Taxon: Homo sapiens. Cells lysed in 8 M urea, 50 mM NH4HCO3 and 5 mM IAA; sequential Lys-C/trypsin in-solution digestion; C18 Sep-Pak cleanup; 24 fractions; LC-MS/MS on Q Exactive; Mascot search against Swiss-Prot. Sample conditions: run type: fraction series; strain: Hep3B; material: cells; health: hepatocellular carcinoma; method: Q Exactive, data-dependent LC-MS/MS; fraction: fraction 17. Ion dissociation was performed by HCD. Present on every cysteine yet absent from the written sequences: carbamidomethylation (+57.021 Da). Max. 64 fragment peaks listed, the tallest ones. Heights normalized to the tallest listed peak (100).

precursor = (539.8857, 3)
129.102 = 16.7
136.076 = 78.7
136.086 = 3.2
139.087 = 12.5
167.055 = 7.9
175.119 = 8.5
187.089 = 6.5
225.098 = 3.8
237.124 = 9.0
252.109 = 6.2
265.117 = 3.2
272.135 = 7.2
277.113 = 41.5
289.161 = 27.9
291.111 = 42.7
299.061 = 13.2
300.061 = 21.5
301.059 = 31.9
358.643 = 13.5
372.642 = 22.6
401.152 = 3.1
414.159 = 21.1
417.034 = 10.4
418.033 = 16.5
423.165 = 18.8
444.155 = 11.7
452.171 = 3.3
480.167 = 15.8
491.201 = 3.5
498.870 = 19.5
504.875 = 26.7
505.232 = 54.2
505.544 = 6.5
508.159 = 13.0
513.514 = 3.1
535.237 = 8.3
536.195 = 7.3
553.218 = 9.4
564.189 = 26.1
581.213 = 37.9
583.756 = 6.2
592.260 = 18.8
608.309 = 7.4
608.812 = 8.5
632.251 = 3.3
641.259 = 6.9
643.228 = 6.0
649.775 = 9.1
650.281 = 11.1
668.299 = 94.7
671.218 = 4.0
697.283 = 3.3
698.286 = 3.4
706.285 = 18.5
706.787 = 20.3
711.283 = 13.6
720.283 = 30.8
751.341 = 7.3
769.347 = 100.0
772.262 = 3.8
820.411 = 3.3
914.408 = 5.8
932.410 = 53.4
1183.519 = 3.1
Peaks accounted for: 175.119 (y_1) | 289.161 (y_2) | 505.232 (y_4) | 668.299 (y_5) | 769.347 (y_6) | 932.410 (y_7) | 535.237 (y_8 2+) | 1183.519 (y_10) | 592.260 (y_10 2+) | 272.135 (y_2-NH3) | 751.341 (y_6-H2O) | 914.408 (y_7-H2O) | 706.285 (y_12-NH3 2+) | 237.124 (int. YT-CO) | 252.109 (int. GGH) | 265.117 (int. YT) | 136.076 (imm(Y)) | 706.787 (y_12-NH3 2+ isotope)
Top hit: [Acetyl]-M[Oxidation]MNGGHYTYSENR [uncertain, 55%] or [Acetyl]-MM[Oxidation]NGGHYTYSENR [uncertain, 45%]
The site of the modification is ambiguous.
Protein match: Parkinson disease protein 7 (PARK7, Q99497); Protein positions: 133-145; Species: Homo sapiens; Measured neutral mass: 1616.635 Da